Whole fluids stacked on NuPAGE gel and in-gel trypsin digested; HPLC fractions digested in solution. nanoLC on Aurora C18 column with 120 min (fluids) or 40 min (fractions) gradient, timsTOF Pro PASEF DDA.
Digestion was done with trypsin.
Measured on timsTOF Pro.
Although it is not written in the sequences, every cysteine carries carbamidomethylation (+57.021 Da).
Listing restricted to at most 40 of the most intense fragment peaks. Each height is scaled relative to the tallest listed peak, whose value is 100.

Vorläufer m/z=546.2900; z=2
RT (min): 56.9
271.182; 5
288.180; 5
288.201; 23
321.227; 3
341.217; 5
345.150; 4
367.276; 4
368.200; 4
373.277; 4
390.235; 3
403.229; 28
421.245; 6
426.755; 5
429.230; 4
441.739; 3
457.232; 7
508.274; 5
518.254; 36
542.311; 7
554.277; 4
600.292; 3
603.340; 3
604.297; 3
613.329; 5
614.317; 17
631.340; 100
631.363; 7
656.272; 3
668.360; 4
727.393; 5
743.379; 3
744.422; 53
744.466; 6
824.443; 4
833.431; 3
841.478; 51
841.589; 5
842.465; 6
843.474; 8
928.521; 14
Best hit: YSPILDDLR
Posterior probability: 0.99
Mods: none; Calculated mass: 1090.5659 Da; Explained intensity: 75%; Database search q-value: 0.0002; Order taken from the database: L8-R9
Fragment matches:
271.182; 5 <unassigned>
288.180; 5 <unassigned>
288.201; 23 <y2>
321.227; 3 <unassigned>
341.217; 5 <unassigned>
345.150; 4 <unassigned>
367.276; 4 <unassigned>
368.200; 4 <unassigned>
373.277; 4 <unassigned>
390.235; 3 <unassigned>
403.229; 28 <y3>
421.245; 6 <y7++>
426.755; 5 <unassigned>
429.230; 4 <unassigned>
441.739; 3 <unassigned>
457.232; 7 <ILDD internal>
508.274; 5 <unassigned>
518.254; 36 <y4>
542.311; 7 <unassigned>
554.277; 4 <PILDD internal>
600.292; 3 <unassigned>
603.340; 3 <unassigned>
604.297; 3 <unassigned>
613.329; 5 <y5-H2O>
614.317; 17 <y5-NH3>
631.340; 100 <y5>
631.363; 7 <unassigned>
656.272; 3 <unassigned>
668.360; 4 <unassigned>
727.393; 5 <y6-NH3>
743.379; 3 <unassigned>
744.422; 53 <y6>
744.466; 6 <unassigned>
824.443; 4 <y7-NH3>
833.431; 3 <unassigned>
841.478; 51 <y7>
841.589; 5 <unassigned>
842.465; 6 <unassigned>
843.474; 8 <unassigned>
928.521; 14 <y8>